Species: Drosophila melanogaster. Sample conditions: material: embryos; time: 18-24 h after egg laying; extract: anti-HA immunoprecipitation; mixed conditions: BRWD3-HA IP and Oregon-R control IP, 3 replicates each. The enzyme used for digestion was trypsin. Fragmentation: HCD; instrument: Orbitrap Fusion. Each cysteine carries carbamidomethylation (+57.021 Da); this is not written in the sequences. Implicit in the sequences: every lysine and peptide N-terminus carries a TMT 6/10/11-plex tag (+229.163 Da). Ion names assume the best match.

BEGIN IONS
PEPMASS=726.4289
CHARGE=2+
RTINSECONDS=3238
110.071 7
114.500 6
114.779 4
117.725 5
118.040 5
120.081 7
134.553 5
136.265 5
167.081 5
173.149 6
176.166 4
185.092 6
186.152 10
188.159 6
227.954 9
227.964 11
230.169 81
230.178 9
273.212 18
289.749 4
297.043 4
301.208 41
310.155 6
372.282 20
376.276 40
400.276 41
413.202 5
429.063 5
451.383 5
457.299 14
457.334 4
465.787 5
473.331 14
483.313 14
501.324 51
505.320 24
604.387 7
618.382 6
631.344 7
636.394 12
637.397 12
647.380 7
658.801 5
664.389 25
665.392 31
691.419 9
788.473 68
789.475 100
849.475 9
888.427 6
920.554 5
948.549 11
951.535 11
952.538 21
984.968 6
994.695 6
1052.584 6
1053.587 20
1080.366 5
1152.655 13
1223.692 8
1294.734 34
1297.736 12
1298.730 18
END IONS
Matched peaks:
m/z 376.276: y1
m/z 505.320: y2
m/z 604.387: y3
m/z 691.419: y4
m/z 788.473: y5
m/z 951.535: y6
m/z 1052.584: y7
m/z 301.208: b1
m/z 400.276: b2
m/z 501.324: b3
m/z 664.389: b4
m/z 483.313: b3-H2O
m/z 273.212: a1
m/z 372.282: a2
m/z 473.331: a3
m/z 636.394: a4
m/z 413.202: PSVE internal
m/z 230.169: cleaved tag
Best candidate: AVTYPSVEK (confidence 99%)
PTMs: only the fixed ones; Formula: C61[13C]8H112N12[15N]2O19; Mass error: -0.3 ppm; Intensity explained: 49%; Bonds covered: 8 of 8; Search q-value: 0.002; Measured neutral mass: 1450.843 Da; Specificity: one end was not made by the enzyme; Residues whose order the peaks leave open: none